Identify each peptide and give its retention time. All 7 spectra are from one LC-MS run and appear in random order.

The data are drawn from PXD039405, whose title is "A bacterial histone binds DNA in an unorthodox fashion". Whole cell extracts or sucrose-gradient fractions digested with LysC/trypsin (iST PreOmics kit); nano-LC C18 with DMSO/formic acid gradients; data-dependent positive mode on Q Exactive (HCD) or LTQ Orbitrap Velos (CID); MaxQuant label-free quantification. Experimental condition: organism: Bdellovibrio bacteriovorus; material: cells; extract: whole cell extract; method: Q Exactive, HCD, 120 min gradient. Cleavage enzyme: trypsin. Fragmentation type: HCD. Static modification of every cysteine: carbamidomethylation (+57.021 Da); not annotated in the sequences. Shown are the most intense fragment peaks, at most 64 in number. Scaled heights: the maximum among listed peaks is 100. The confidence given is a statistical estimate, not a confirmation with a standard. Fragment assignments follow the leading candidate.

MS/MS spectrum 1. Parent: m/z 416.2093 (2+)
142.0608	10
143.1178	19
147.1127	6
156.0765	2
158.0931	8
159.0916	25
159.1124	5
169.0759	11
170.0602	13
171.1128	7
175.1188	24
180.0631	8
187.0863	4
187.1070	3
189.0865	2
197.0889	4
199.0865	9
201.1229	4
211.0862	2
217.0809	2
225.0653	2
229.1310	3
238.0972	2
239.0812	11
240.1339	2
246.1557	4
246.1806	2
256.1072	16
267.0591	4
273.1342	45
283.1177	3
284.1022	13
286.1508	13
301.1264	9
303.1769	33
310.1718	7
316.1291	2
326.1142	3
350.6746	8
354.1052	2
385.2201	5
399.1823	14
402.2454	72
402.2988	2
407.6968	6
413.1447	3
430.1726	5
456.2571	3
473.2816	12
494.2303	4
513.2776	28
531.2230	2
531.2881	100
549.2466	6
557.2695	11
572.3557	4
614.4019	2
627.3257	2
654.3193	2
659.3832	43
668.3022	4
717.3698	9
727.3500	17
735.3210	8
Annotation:
m/z 175.1188: y1
m/z 246.1557: y2
m/z 303.1769: y3
m/z 402.2454: y4
m/z 531.2881: y5
m/z 717.3698: y6
m/z 301.1264: b2
m/z 430.1726: b3
m/z 158.0931: y1-NH3
m/z 229.1310: y2-NH3
m/z 286.1508: y3-NH3
m/z 385.2201: y4-NH3
m/z 513.2776: y5-H2O
m/z 350.6746: y6-NH3++
m/z 283.1177: b2-H2O
m/z 284.1022: b2-NH3
m/z 413.1447: b3-NH3
m/z 273.1342: a2
m/z 407.6968: precursor-NH3++
m/z 316.1291: internal-WE
m/z 159.0916: W immonium
Proposed peptide: NWEVGAR (0.99)
Elution time: 57.3 minutes

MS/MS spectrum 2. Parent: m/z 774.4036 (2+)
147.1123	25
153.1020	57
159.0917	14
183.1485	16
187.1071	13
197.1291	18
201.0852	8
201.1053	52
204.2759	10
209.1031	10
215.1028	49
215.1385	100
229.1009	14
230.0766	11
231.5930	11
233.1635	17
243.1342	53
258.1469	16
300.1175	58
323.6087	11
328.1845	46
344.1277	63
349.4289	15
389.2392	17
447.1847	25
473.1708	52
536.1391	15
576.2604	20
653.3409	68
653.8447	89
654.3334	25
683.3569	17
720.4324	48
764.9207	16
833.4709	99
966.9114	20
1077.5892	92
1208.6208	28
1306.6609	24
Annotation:
m/z 147.1123: y1
m/z 389.2392: y3
m/z 720.4324: y6
m/z 1077.5892: y9
m/z 1208.6208: y10
m/z 653.3409: y11++
m/z 243.1342: b2
m/z 258.1469: y2-H2O
m/z 215.1385: a2
m/z 344.1277: internal-PMD
m/z 473.1708: internal-PMDE
m/z 653.8447: y11++ isotope
Proposed peptide: ELPMDEIFAILEK (0.99)
Elution time: 144.2 minutes

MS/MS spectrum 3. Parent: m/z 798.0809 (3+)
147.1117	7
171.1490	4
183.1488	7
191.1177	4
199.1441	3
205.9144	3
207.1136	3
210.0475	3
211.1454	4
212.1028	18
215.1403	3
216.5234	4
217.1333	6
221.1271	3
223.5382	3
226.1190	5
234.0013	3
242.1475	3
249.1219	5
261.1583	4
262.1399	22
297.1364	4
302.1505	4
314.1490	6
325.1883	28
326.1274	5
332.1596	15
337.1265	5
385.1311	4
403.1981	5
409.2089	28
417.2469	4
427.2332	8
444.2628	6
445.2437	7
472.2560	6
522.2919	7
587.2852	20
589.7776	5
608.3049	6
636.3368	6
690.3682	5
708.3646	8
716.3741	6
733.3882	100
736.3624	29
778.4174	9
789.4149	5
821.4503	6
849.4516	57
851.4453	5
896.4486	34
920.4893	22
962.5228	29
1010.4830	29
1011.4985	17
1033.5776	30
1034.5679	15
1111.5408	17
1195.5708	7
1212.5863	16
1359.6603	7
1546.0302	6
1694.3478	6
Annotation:
m/z 147.1117: y1
m/z 262.1399: y2
m/z 409.2089: y3
m/z 522.2919: y4
m/z 636.3368: y5
m/z 733.3882: y6
m/z 896.4486: y7
m/z 1010.4830: y8
m/z 1111.5408: y9
m/z 1212.5863: y10
m/z 1359.6603: y11
m/z 211.1454: b2
m/z 445.2437: b4
m/z 778.4174: b7
m/z 849.4516: b8
m/z 962.5228: b9
m/z 1033.5776: b10
m/z 1195.5708: y10-NH3
m/z 427.2332: b4-H2O
m/z 183.1488: a2
m/z 417.2469: a4
m/z 821.4503: a8
m/z 212.1028: internal-PN
m/z 221.1271: internal-FT-CO
m/z 249.1219: internal-FT
m/z 261.1583: internal-LF
m/z 314.1490: internal-PFS-H2O
m/z 325.1883: internal-PNL
m/z 332.1596: internal-PFS
m/z 472.2560: internal-PNLF
m/z 587.2852: internal-PNLFD
m/z 608.3049: internal-PFSLY
Proposed peptide: IPFSLYGALAFTTNYPNLFDK (0.99)
Elution time: 142.3 minutes

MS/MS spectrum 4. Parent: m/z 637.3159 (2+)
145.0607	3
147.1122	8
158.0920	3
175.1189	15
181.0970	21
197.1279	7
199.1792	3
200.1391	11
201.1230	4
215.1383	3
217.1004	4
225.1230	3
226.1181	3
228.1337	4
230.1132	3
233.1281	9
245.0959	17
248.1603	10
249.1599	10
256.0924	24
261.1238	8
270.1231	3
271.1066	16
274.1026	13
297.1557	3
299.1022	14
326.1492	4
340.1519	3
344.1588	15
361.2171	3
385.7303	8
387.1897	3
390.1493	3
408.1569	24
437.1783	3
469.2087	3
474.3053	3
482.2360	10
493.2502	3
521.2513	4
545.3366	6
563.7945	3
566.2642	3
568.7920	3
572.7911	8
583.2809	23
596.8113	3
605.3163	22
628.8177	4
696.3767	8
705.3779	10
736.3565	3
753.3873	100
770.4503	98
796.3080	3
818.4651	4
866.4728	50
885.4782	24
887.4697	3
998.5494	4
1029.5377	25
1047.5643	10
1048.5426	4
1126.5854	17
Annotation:
m/z 175.1189: y1
m/z 482.2360: y4
m/z 583.2809: y5
m/z 696.3767: y6
m/z 753.3873: y7
m/z 866.4728: y8
m/z 1029.5377: y9
m/z 1126.5854: y10
m/z 563.7945: y10++
m/z 245.0959: b2
m/z 408.1569: b3
m/z 521.2513: b4
m/z 158.0920: y1-NH3
m/z 566.2642: y5-NH3
m/z 736.3565: y7-NH3
m/z 181.0970: b2-CH4SO
m/z 344.1588: b3-CH4SO
m/z 390.1493: b3-H2O
m/z 217.1004: a2
m/z 493.2502: a4
m/z 605.3163: precursor-CH4SO++
m/z 145.0607: internal-GS
m/z 197.1279: internal-LT-H2O
m/z 215.1383: internal-LT
m/z 233.1281: internal-PY-CO
m/z 261.1238: internal-PY
Proposed peptide: M[Oxidation]PYIGLTGSYR (0.99)
Elution time: 87.2 minutes

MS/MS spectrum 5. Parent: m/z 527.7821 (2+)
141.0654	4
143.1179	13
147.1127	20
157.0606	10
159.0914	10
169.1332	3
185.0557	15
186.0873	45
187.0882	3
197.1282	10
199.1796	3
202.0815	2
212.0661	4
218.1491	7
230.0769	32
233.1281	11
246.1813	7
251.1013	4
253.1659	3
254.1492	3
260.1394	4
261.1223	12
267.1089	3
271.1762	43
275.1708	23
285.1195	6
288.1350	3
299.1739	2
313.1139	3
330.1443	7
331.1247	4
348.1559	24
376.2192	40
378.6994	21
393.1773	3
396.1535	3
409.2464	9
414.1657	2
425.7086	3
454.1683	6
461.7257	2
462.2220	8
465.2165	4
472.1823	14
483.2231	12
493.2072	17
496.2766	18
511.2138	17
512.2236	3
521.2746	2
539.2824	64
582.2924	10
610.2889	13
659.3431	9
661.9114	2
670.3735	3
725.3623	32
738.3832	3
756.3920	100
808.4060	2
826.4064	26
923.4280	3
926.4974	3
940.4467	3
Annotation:
m/z 147.1127: y1
m/z 246.1813: y2
m/z 409.2464: y3
m/z 496.2766: y4
m/z 659.3431: y5
m/z 756.3920: y6
m/z 378.6994: y6++
m/z 926.4974: y8
m/z 186.0873: b3
m/z 299.1739: b4
m/z 738.3832: y6-H2O
m/z 271.1762: a4
m/z 330.1443: internal-PYS-H2O
m/z 348.1559: internal-PYS
m/z 396.1535: internal-YSY-H2O
m/z 414.1657: internal-YSY
m/z 610.2889: internal-PYSYV
m/z 187.0882: b3 isotope
Proposed peptide: GAGLPYSYVK (0.99)
Further peaks fit a co-eluting peptide: DNTWYTGAK [z=2] - y2 218.1491, b2 230.0769, y3 275.1708, b3 331.1247, y4 376.2192, y5 539.2824, y6 725.3623, y7 826.4064, y8 940.4467
Elution time: 80.1 minutes

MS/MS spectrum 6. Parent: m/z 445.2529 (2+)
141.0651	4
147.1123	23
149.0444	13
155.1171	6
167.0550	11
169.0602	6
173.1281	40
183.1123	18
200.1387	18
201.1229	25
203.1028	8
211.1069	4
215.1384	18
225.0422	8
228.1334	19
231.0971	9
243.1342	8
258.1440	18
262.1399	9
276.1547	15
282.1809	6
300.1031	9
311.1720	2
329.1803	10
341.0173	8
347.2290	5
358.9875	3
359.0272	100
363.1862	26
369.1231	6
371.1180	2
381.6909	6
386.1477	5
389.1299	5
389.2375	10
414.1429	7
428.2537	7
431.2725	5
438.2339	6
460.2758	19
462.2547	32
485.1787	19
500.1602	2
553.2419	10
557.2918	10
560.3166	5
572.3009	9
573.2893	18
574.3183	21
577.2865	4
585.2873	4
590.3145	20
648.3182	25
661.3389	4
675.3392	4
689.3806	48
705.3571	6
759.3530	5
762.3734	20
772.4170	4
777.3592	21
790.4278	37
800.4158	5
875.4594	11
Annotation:
m/z 147.1123: y1
m/z 262.1399: y2
m/z 363.1862: y3
m/z 462.2547: y4
m/z 590.3145: y5
m/z 689.3806: y6
m/z 790.4278: y7
m/z 201.1229: b2
m/z 428.2537: b4
m/z 572.3009: y5-H2O
m/z 573.2893: y5-NH3
m/z 772.4170: y7-H2O
m/z 183.1123: b2-H2O
m/z 282.1809: b3-H2O
m/z 173.1281: a2
m/z 311.1720: internal-TVQ-H2O
m/z 329.1803: internal-TVQ
Proposed peptide: VTVQVTDK (0.99)
Elution time: 46.6 minutes

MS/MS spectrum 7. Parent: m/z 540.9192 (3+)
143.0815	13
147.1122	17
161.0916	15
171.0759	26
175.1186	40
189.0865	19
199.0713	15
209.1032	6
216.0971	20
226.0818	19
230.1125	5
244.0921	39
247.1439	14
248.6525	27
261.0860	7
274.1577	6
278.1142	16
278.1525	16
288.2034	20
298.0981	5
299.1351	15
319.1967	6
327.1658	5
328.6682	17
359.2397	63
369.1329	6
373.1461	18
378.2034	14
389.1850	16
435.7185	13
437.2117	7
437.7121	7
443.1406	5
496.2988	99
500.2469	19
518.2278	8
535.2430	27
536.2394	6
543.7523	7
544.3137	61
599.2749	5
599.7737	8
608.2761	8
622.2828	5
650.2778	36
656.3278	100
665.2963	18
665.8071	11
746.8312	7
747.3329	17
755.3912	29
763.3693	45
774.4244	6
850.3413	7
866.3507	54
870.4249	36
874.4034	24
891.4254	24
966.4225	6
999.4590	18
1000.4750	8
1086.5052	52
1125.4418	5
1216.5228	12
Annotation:
m/z 175.1186: y1
m/z 288.2034: y2
m/z 359.2397: y3
m/z 496.2988: y4
m/z 248.6525: y4++
m/z 656.3278: y5
m/z 328.6682: y5++
m/z 755.3912: y6
m/z 378.2034: y6++
m/z 870.4249: y7
m/z 435.7185: y7++
m/z 999.4590: y8
m/z 1086.5052: y9
m/z 543.7523: y9++
m/z 608.2761: y10++
m/z 665.2963: y11++
m/z 746.8312: y12++
m/z 535.2430: b4
m/z 622.2828: b5
m/z 866.3507: b7
m/z 1125.4418: b9
m/z 599.2749: y10-H2O++
m/z 274.1577: b2-H2O
m/z 389.1850: b3-NH3
m/z 518.2278: b4-NH3
m/z 209.1032: internal-HA
m/z 216.0971: internal-NE-CO
m/z 226.0818: internal-NE-H2O
m/z 244.0921: internal-NE
m/z 278.1142: internal-YN
m/z 298.0981: internal-CH
m/z 369.1329: internal-CHA
Proposed peptide: KYNESEDVCHAIR (0.99)
Further peaks fit a co-eluting peptide: STQINEEMK [z=2] - y1 147.1122, b2 189.0865, y2 278.1525, y4 536.2394, y5 650.2778, y6 763.3693, y7 891.4254
Elution time: 46.0 minutes